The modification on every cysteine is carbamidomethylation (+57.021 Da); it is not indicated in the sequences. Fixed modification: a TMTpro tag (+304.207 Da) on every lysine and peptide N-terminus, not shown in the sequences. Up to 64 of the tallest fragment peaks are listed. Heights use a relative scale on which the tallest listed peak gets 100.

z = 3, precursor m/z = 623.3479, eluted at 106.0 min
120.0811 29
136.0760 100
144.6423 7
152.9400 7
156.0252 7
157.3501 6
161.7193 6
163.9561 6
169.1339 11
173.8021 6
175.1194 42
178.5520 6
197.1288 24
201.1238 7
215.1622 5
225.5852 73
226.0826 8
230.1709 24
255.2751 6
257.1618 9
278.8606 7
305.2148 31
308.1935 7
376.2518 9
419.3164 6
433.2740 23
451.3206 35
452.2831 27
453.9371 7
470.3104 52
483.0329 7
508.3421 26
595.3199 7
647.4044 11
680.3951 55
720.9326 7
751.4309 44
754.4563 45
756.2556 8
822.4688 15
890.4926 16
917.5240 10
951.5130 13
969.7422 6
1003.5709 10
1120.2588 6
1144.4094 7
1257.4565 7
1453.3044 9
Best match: FLDAAEYGNIPVVR
ID confidence: 99%
Elemental formula: C80[13C]7H135N19[15N]2O24
Theoretical neutral mass: 1867.0164 Da
Precursor mass error: +2.9 ppm
Matched intensity: 56%
Cleavages seen: 8 of 13
Precursor neutral mass: 1867.022 Da
Residues the ladder does not order: L2-D3, G8-I10, P11-V13
Peak identities:
y1: 175.1194
y4: 470.3104
y7: 754.4563
y8: 917.5240
b1: 452.2831
b3: 680.3951
b4: 751.4309
b5: 822.4688
b6: 951.5130
y2-NH3: 257.1618
int. PV-CO: 169.1339
int. PV: 197.1288
immonium F: 120.0811
immonium Y: 136.0760
tag ion: 305.2148

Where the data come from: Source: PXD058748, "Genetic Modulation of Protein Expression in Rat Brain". Derived from Rattus norvegicus. Conditions of this sample: material: whole brain. Proteolytic enzyme: trypsin. Note that the data were acquired on Orbitrap Fusion with HCD fragmentation.